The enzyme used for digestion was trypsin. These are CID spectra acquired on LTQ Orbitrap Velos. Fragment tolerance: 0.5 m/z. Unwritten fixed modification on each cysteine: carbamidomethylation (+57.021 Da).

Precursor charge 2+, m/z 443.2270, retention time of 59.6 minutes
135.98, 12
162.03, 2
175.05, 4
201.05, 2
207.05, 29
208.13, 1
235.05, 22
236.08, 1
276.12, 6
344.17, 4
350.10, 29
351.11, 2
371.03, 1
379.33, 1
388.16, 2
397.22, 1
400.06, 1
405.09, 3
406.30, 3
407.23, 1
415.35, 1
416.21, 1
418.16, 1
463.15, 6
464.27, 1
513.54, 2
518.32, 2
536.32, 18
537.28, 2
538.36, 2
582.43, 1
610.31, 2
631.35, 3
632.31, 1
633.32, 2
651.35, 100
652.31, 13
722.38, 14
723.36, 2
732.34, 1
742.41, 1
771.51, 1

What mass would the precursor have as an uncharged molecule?
(m/z − 1.00728) × 2 = 884.439 Da.

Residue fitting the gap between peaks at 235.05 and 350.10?
The residue matching the gap of 115.05 is aspartate (D), residue mass 115.03.

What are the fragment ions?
{"175.05": "y1 +R", "276.12": "y2 +T", "536.32": "y4 +IF", "651.35": "y5 +D", "722.38": "y6 +A", "235.05": "b2 +YA", "350.10": "b3 +D", "463.15": "b4 +I", "610.31": "b5 +F", "406.30": "y3-NH3", "518.32": "y4-H2O", "207.05": "a2", "351.11": "b3 13C", "407.23": "y3-NH3 13C", "464.27": "b4 13C", "537.28": "y4 13C", "652.31": "y5 13C", "723.36": "y6 13C"}

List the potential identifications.
YADIFTR
Probability correct: 99%